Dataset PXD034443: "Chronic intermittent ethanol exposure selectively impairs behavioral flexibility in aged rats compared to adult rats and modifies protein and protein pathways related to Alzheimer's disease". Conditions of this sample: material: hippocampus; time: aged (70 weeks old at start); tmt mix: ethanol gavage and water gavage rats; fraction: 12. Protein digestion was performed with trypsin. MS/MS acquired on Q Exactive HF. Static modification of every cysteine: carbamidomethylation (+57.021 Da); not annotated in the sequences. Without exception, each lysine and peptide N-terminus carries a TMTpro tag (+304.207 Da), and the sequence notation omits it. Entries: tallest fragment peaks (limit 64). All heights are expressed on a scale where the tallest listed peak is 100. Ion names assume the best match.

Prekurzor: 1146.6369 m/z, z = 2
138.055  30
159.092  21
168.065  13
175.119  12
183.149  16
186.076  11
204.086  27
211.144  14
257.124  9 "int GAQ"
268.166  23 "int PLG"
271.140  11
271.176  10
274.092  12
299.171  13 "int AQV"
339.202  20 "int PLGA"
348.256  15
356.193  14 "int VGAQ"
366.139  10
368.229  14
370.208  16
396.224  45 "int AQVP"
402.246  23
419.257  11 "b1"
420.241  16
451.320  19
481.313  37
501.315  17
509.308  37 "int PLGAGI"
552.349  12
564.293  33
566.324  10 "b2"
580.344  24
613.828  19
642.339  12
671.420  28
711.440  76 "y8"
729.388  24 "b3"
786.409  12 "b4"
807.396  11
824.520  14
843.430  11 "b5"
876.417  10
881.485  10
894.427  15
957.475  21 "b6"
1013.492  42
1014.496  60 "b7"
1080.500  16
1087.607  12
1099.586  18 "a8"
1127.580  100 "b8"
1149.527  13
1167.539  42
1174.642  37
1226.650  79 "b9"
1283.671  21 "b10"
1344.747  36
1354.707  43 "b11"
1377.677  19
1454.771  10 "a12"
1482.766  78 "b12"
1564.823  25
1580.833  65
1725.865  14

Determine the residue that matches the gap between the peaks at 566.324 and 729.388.
Observed 163.064, residue mass 163.063, matched to tyrosine (Y).

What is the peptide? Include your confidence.
NFYGGNGIVGAQVPLGAGIAL
Confidence in the match: 0.99

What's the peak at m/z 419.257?
The peak at m/z 419.257 is b1: the first residue (N), charge 1+.

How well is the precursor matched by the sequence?
The deviation from the calculated m/z of 1146.6372 is -0.3 ppm.